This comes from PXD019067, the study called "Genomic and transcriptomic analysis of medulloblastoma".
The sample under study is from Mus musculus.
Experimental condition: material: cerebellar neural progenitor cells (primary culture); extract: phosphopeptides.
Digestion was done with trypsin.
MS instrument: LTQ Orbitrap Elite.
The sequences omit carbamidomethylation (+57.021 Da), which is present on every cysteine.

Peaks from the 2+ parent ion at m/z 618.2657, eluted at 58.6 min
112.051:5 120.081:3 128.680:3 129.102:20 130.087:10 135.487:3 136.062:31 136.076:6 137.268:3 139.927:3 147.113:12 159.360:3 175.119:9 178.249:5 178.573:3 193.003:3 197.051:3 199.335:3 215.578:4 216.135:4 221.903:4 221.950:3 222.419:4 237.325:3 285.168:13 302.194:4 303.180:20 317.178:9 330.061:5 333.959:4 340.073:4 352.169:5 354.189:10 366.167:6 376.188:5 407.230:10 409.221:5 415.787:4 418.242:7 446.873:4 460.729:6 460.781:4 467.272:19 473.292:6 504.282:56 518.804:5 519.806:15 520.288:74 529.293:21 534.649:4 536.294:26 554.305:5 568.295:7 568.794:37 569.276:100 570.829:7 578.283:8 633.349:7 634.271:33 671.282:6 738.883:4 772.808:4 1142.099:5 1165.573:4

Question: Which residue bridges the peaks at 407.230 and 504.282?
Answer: They sit 97.052 apart, and that matches proline (P) (residue mass 97.053).

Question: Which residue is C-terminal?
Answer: K, lysine.

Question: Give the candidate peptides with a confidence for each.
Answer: RQS(+79.97)IS(+79.97)PPYK [99%]

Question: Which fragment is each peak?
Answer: 569.276 -> precursor-H3PO4++, 504.282 -> y4+, 634.271 -> b5-H3PO4+, 129.102 -> y1-H2O+, 467.272 -> b4-H3PO4+, 285.168 -> b2+, 147.113 -> y1+, 130.087 -> y1-NH3+, 354.189 -> b3-H3PO4+, 407.230 -> y3+, 136.076 -> imm. Y, 671.282 -> y5+, 366.167 -> b6-H3PO4++